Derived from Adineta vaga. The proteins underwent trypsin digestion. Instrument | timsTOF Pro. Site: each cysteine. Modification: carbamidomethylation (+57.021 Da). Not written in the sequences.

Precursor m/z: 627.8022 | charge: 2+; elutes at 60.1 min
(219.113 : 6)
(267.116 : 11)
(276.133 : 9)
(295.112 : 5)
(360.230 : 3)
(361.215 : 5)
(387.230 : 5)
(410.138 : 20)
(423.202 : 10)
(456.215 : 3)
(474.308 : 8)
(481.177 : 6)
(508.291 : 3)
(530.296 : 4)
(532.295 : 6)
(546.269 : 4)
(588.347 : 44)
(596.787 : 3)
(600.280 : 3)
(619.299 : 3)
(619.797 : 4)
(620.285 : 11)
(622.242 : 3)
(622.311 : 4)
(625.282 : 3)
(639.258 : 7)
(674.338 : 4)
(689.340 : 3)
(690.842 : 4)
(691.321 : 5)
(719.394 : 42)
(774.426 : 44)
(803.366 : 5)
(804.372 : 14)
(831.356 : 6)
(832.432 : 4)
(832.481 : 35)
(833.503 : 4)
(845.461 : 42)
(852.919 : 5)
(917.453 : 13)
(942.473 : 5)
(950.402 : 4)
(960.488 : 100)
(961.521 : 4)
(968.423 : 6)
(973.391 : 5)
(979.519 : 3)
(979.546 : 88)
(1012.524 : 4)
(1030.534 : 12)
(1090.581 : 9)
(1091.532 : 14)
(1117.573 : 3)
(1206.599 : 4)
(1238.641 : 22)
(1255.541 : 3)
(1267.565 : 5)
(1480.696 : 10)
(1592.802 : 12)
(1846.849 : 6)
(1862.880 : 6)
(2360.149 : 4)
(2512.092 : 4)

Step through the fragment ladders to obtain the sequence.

For precursor m/z 627.8022 and charge 2+: neutral mass 1253.590 Da.

The y ions, taken from the C-terminus, build up from water plus a proton (19.018):
y ion 361.215: +342.197 = possibly R + W
y ion 474.308: +113.093 = L/I
y ion 588.347: +114.039 = N
y ion 774.426: +186.079 = W
y ion 845.461: +71.035 = A
y ion 960.488: +115.027 = D
y ion 1091.532: +131.044 = M
Intact peptide (MH+) less the final y ion: 163.07 = Y

b ions read from the N-terminal end; the starting point is a proton (1.007):
b2 295.112: +294.105 = possibly F + M(+15.99), or M + Y
b3 410.138: +115.026 = D
b4 481.177: +71.039 = A

The steps fix YMDAWNL[gap 342.197], where a mass stands for residues that they leave open. Any L could be I.

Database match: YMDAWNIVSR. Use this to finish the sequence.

Gap 342.197 -> VSR (342.202)
Peptide mass: 1253.586 Da (calculated).

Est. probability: 99%
Assigned peaks:
267.116: a(2)
295.112: b(2)
361.215: y(3)
410.138: b(3)
474.308: y(4)
481.177: b(4)
546.269: y(9)++
588.347: y(5)
774.426: y(6)
845.461: y(7)
942.473: y(8)-H2O
960.488: y(8)
1091.532: y(9)